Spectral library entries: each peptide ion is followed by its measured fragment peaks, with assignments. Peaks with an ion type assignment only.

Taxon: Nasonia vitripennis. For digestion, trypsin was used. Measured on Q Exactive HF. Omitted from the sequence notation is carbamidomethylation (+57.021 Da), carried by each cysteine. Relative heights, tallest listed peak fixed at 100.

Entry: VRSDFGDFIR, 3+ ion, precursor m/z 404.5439
86.097[39%] = Imm-L/I
88.039[6%] = Imm-D
120.081[100%] = b2-NH3++
175.120[21%] = y1
235.107[24%] = internal DF-CO
263.102[6%] = internal DF
288.202[12%] = y2
435.270[22%] = y3
458.234[31%] = b4
550.298[11%] = y4
605.301[5%] = b5
607.319[13%] = y5
777.354[6%] = b7
Reliability: 0.99

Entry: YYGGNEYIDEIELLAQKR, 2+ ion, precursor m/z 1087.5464
175.119[30%] = y1
299.138[30%] = a2
303.214[10%] = y2
327.133[9%] = b2
358.133[8%] = internal GGNE
431.271[17%] = y3
502.309[45%] = y4
538.191[10%] = b5-NH3
615.394[28%] = y5
667.234[20%] = b6-NH3
684.261[17%] = b6
728.477[28%] = y6
830.297[10%] = b7-NH3
847.324[9%] = b7
857.520[47%] = y7
924.478[26%] = y16++
970.608[27%] = y8
1006.003[7%] = y17++
1078.536[8%] = precursor-H2O++
1079.030[18%] = precursor-NH3++
1099.646[36%] = y9
1214.673[100%] = y10
1327.758[70%] = y11
1490.820[53%] = y12
1619.859[16%] = y13
1790.920[8%] = y15
1847.957[20%] = y16
Reliability: 0.99

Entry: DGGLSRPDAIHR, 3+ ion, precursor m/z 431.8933
110.071[17%] = Imm-H
145.060[28%] = a2
173.056[31%] = b2
175.119[42%] = y1
230.076[20%] = b3
476.259[100%] = y8++
496.299[15%] = y4
532.801[38%] = y9++
561.310[66%] = y10++
589.822[20%] = y11++
708.377[15%] = y6
Reliability: 0.99

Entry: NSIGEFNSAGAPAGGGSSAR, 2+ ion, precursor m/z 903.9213
175.119[19%] = y1
202.082[16%] = b2
297.157[11%] = b3-H2O
315.168[13%] = b3
501.230[4%] = b5
591.282[12%] = y7
759.373[100%] = y9
830.415[19%] = y10
887.430[62%] = y11
958.470[29%] = y12
1045.502[30%] = y13
1159.539[31%] = y14
1306.612[25%] = y15
1492.681[30%] = y17
Reliability: 0.99